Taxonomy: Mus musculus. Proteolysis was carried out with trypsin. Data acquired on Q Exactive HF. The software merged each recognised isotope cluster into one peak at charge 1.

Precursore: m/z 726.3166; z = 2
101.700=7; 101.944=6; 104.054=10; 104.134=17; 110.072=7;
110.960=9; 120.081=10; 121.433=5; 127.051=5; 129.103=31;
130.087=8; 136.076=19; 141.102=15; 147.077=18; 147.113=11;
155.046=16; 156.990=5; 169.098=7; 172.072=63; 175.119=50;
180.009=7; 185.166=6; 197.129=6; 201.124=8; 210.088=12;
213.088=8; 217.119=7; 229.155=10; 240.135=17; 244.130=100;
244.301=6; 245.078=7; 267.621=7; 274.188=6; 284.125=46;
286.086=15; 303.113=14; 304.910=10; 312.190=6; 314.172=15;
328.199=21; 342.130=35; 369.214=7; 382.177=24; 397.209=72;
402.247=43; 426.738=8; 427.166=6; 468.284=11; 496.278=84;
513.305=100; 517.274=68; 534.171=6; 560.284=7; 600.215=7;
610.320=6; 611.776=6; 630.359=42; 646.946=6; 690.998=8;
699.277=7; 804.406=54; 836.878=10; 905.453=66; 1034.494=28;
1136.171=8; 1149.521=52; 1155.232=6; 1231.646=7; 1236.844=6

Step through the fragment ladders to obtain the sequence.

The precursor sits at m/z 726.3166 with charge 2+, so the neutral mass is 1450.619 Da.

y series (read from the C-terminus; start 19.018, water plus a proton):
y1 175.119: +156.101 = R
y2 274.188: +99.069 = V
y3 402.247: +128.059 = Q
y4 517.274: +115.027 = D
y5 630.359: +113.085 = L/I
y? 804.406: +174.047 = tentatively S + S
y? 905.453: +101.047 = T
y? 1034.494: +129.041 = E
y? 1149.521: +115.027 = D
Step from the last y ion to MH+: 302.10 = a gap (residues unknown)

b-ion ladder, read starting at the N-terminus, from a single proton (1.007):
b2 172.072: +171.065 = a gap that may be G + N (this step gives no order)
b3 303.113: +131.041 = M

So far the sequence reads [171.065]MDET[174.047]LDQVR, with masses in place of the unread parts. L stands for leucine or isoleucine, which have the same mass.

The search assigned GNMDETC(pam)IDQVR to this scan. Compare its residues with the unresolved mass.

GN weighs 171.064, for the gap of 171.065.
C(pam) weighs 174.046, for the gap of 174.047.
Whole peptide: calculated 1450.618 Da, measured 1450.619.

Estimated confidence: 90%
Explained peaks:
- 517.274: y4
- 905.453: y7
- 172.072: b2
- 804.406: y6
- 1149.521: y9
- 175.119: y1
- 402.247: y3
- 630.359: y5
- 1034.494: y8
- 155.046: b2-NH3
- 286.086: b3-NH3
- 303.113: b3
- 104.054: Imm-M
- 274.188: y2